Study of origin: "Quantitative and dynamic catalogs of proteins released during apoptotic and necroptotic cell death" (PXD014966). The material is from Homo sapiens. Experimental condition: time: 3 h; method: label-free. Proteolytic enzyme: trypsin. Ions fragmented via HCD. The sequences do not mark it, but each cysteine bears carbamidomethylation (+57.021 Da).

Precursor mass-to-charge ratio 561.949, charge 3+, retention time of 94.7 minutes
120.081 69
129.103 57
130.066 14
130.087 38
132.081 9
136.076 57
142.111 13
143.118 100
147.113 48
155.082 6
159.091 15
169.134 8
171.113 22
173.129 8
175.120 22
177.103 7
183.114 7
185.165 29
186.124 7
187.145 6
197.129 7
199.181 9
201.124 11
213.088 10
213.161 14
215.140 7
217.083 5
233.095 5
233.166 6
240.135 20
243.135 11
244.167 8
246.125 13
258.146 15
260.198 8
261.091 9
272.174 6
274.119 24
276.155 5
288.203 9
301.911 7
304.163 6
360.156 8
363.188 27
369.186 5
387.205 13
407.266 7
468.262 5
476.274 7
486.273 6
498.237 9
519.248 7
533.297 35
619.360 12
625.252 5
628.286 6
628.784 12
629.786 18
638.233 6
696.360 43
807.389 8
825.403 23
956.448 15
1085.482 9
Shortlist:
  IVSWLEMEYGLSEK	confident, 99%
PTMs: none
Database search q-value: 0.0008
Organism: Homo sapiens
Measured neutral mass: 1682.825 Da
Annotated peaks: 147.113 y1, 276.155 y2, 363.188 y3, 476.274 y4, 533.297 y5, 696.360 y6, 825.403 y7, 956.448 y8, 1085.482 y9, 213.161 b2, 486.273 b4, 129.103 y1-H2O, 130.087 y1-NH3, 258.146 y2-H2O, 130.066 y2-NH3++, 807.389 y7-H2O, 468.262 b4-H2O, 185.165 a2, 387.205 internal-SWL, 136.076 Y immonium, 159.091 W immonium